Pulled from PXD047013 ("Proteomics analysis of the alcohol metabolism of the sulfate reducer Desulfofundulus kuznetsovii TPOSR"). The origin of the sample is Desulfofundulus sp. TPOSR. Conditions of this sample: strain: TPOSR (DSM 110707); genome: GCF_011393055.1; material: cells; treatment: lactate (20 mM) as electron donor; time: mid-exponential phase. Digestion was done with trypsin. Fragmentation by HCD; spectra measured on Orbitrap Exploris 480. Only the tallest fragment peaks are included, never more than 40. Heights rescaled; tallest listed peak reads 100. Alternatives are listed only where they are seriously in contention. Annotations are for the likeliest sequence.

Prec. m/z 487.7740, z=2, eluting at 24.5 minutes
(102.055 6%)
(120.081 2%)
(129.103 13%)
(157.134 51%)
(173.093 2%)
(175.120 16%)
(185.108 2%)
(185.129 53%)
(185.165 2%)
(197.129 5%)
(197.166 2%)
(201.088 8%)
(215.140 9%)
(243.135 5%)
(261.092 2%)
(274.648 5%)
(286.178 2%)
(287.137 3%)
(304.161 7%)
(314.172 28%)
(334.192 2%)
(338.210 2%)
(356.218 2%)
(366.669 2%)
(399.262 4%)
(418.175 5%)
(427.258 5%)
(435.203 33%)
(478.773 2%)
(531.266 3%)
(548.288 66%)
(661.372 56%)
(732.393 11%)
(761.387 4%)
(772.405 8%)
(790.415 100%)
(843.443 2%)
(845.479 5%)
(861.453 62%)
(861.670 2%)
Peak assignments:
imm. E 102.055
a2 157.134
AE-CO internal 173.093
y1 175.120
b2 185.129
AE internal 201.088
EI-CO internal 215.140
EI internal 243.135
ME internal 261.092
y4^2+ 274.648
a3 286.178
y2-NH3 287.137
y2 304.161
b3 314.172
EII-H2O internal 338.210
EII internal 356.218
a4 399.262
y3-NH3 418.175
b4 427.258
y3 435.203
y4-NH3 531.266
y4 548.288
y5 661.372
y6-H2O 772.405
y6 790.415
y7-H2O 843.443
y7 861.453
Peptide candidates: {"LAEIIMER": "99%"}
PTMs: none | Monoisotopic mass: 973.5267 Da | Error: +7.0 ppm | Explained intensity: 91% | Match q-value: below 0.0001 | Protein match: CbiX protein (SAMN02745219_00948, A0A1M6DKB4) | Location: 109-116